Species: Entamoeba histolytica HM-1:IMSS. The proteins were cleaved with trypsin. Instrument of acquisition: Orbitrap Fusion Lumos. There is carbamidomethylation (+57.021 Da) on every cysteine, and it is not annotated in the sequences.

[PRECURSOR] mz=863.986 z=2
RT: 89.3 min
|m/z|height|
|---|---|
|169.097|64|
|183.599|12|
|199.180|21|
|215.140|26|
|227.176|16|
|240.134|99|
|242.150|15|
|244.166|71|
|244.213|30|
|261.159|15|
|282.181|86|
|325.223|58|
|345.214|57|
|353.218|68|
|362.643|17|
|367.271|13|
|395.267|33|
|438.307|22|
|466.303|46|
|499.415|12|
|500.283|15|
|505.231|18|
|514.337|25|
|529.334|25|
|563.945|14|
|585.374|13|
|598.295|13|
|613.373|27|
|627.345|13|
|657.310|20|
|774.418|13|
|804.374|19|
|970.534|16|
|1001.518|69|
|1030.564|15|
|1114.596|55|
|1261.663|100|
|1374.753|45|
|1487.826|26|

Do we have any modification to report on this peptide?
Nope.

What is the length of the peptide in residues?
It contains 16 residues.

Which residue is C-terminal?
Lysine, K.

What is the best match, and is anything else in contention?
APALLFIDEIDAITPK
Est. probability: 99%

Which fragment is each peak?
244.166 is y2 +PK, 345.214 is y3 +T, 529.334 is y5 +AI, 1001.518 is y9, 1114.596 is y10 +I, 1261.663 is y11 +F, 1374.753 is y12 +L, 1487.826 is y13 +L, 169.097 is b2 +AP, 240.134 is b3 +A, 353.218 is b4 +L, 466.303 is b5 +L, 613.373 is b6 +F, 970.534 is b9 +IDE, 325.223 is a4, 438.307 is a5, 585.374 is a6, 199.180 is internal-LL-CO, 215.140 is internal-IT, 227.176 is internal-LL, 261.159 is internal-LF, 282.181 is internal-PAL, 395.267 is internal-PALL, 505.231 is internal-FIDE